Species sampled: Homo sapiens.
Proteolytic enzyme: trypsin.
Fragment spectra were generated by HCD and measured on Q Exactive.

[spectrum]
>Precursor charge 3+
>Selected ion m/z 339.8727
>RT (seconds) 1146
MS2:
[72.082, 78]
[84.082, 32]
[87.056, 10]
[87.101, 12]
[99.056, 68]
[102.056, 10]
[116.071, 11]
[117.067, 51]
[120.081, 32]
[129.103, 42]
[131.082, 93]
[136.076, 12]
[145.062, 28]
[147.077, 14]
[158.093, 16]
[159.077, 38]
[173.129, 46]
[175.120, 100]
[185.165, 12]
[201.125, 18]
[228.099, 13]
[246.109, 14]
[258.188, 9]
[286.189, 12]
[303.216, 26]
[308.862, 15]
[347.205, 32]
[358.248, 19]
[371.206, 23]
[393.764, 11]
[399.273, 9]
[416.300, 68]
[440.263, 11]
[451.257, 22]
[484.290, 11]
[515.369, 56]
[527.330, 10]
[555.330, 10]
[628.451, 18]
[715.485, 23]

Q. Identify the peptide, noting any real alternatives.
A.
* GSSASLVLKR - 99%

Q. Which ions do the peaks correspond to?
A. 175.120 = y1; 303.216 = y2; 416.300 = y3; 515.369 = y4; 258.188 = y4 2+; 628.451 = y5; 715.485 = y6; 358.248 = y6 2+; 393.764 = y7 2+; 145.062 = b2; 158.093 = y1-NH3; 286.189 = y2-NH3; 399.273 = y3-NH3; 117.067 = a2; 131.082 = int SA-CO; 159.077 = int SA; 173.129 = int SL-CO; 201.125 = int SL; 228.099 = int SSA-H2O; 246.109 = int SSA; 72.082 = immonium V; 84.082 = immonium K-NH3

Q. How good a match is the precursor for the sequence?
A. Compared with the calculated m/z (339.8732), the error amounts to -1.5 ppm.